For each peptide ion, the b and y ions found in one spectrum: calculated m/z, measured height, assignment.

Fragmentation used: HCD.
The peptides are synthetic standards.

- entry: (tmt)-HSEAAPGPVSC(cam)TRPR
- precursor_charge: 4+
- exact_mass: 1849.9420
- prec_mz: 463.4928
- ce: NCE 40
Product m/z	Relative intensity	ion
175.119	160	y1
184.118	200	b1^2+
227.634	280	b2^2+
272.172	280	y2
292.156	809	b3^2+
324.840	60	y8^3+
327.674	519	b4^2+
345.179	20	y5^2+
363.193	30	b5^2+
367.229	839	b1
376.198	40	y10^3+
388.695	200	y6^2+
428.273	20	y3
438.229	160	y7^2+
454.261	380	b2
486.756	559	y8^2+
515.267	999	y9^2+
529.320	50	y4
563.793	619	y10^2+
583.304	819	b3
599.311	40	y11^2+
634.830	20	y12^2+
654.341	619	b4
689.351	60	y5
725.378	180	b5
776.383	190	y6
875.452	70	y7
972.504	30	y8
1029.526	60	y9
END

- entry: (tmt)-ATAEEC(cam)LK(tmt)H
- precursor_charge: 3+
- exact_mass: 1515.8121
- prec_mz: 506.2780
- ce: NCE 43
Product m/z	Relative intensity	ion
156.077	999	y1
257.171	20	y2^2+
301.207	100	b1
402.255	140	b2
473.292	260	b3
513.335	230	y2
602.335	400	b4
626.419	30	y3
681.379	20	b8^2+
731.377	280	b5
786.449	50	y4
891.408	100	b6
915.492	20	y5
1004.492	50	b7
END

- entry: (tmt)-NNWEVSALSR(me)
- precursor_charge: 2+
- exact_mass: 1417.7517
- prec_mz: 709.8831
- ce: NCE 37
Product m/z	Relative intensity	ion
189.135	999	y1
276.167	120	y2
344.213	609	b1
389.251	70	y3
458.256	579	b2
460.288	130	y4
547.320	270	y5
644.335	400	b3
646.388	529	y6
773.378	969	b4
775.431	380	y7
872.446	390	b5
959.478	400	b6
961.510	320	y8
1030.516	500	b7
1075.553	340	y9
1143.600	240	b8
1230.632	150	b9
END